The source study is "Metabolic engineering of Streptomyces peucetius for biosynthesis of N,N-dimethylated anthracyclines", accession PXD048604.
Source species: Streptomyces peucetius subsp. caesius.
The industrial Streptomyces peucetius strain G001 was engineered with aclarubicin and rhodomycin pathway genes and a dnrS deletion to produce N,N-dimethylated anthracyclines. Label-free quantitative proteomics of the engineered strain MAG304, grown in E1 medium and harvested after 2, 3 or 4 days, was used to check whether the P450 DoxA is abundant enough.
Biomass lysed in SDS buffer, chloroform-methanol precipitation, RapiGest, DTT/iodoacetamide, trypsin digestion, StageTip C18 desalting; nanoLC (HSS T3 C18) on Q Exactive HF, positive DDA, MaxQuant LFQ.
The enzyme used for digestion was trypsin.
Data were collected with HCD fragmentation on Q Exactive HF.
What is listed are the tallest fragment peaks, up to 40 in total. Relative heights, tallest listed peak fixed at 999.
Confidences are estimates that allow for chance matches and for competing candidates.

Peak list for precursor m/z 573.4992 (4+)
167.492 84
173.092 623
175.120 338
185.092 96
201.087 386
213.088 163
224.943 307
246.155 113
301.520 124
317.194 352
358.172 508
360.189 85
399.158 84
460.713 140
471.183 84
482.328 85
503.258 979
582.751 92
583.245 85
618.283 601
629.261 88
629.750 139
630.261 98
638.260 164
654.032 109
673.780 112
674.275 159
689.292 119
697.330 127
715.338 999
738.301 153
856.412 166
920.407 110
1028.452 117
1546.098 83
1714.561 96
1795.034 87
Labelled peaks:
  173.092 a2
  175.120 y1
  185.092 internal-PD-CO
  201.087 b2
  213.088 internal-PD
  246.155 y2
  317.194 y3
  358.172 y7^2
  503.258 y5
  618.283 y6
  674.275 b12^2
  697.330 y7-H2O
  715.338 y7
  738.301 b13^2
Putative peptide: AESC[+57.0215]GGHFREESQTPDGEAAR [very likely, 90%]
Mods: carbamidomethylation on C4
Molecular formula: C91H139N31O37S
Precursor mass error: +0.4 ppm
Matched intensity: 68%
Bonds covered: 9 of 20
Source protein: Fumarate reductase/succinate dehydrogenase flavoprotein subunit (OGH68_33750, A0ABY6IG16)
Taxon: Streptomyces peucetius
Residues whose order the peaks leave open: A1-E2, S3-S12, G17-E18